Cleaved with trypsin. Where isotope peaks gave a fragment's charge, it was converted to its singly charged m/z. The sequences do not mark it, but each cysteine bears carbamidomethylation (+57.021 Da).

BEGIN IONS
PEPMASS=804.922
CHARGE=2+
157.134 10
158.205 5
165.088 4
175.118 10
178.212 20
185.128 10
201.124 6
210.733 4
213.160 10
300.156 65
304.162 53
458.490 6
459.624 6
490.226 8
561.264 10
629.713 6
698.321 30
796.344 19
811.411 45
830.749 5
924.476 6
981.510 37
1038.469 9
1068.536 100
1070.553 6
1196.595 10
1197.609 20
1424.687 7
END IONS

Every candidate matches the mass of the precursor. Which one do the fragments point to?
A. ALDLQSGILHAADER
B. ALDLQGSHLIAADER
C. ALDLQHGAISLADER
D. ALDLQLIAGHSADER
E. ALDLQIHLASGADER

A = ALDLQSGILHAADER.

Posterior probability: 99%
Explained peaks:
a2+: 157.134
y1+: 175.118
b2+: 185.128
b3+: 300.156
y2+: 304.162
y4+: 490.226
y5+: 561.264
y6+: 698.321
y7+: 811.411
y8+: 924.476
y9+: 981.510
y10+: 1068.536
y11+: 1196.595
y13+: 1424.687